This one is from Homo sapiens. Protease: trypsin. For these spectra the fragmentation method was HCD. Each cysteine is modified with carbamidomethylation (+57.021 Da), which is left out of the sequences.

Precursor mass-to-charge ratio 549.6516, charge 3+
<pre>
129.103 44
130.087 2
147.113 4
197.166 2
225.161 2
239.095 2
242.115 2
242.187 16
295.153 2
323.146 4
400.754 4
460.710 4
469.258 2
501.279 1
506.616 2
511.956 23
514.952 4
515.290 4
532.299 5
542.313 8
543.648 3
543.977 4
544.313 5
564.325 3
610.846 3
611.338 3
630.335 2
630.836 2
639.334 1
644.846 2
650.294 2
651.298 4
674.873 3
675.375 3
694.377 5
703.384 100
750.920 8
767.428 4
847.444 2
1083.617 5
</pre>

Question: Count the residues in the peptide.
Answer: Residues: 16.

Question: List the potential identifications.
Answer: LKGGAHPGEGRVEVLK [99%]

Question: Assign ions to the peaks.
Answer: 129.103 -> y1-H2O, 130.087 -> y1-NH3, 147.113 -> y1, 225.161 -> b2-NH3, 242.187 -> b2, 323.146 -> int GGAH, 400.754 -> y7++, 469.258 -> y14+++, 511.956 -> y15+++, 542.313 -> y10++, 543.648 -> precursor-H2O+++, 543.977 -> precursor-NH3+++, 544.313 -> precursor-NH3+++ 13C, 564.325 -> b6, 610.846 -> y11++, 644.846 -> b13++, 674.873 -> y13++, 675.375 -> y13++ 13C, 694.377 -> b14++, 703.384 -> y14++, 750.920 -> b15++, 767.428 -> y15++, 847.444 -> b9, 1083.617 -> y10